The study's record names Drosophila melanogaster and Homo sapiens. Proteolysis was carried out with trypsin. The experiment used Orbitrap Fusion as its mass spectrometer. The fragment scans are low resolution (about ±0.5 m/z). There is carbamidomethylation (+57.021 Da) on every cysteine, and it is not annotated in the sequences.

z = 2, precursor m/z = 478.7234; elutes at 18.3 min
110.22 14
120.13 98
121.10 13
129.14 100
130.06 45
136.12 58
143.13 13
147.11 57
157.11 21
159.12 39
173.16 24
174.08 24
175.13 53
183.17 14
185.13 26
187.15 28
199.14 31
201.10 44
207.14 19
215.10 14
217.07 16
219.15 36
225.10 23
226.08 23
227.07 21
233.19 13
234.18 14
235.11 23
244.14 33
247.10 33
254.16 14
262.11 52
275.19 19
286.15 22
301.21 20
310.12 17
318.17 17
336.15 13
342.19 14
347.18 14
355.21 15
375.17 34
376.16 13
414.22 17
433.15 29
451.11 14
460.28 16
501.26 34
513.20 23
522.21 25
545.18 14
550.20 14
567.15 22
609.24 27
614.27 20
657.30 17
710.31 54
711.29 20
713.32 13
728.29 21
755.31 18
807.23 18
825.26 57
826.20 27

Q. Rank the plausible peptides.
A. MDTSFIDK
Posterior probability: 99%

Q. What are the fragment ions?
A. 147.11 [y1+], 262.11 [y2+], 375.17 [y3+], 522.21 [y4+], 609.24 [y5+], 710.31 [y6+], 825.26 [y7+], 247.10 [b2+], 129.14 [y1-H2O+], 219.15 [a2+], 120.13 [Imm-F], 711.29 [y6+ isotope], 826.20 [y7+ isotope]

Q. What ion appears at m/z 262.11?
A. The peak at m/z 262.11 is the ion y2+, which here means the last 2 residues (DK), charge 1+.

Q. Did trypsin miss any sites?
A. None present.

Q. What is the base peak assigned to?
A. Ion y1-H2O+ is the peak at m/z 129.14: the last residue (K), charge 1+ after loss of water.

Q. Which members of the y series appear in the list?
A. y1, y2, y3, y4, y5, y6 and y7.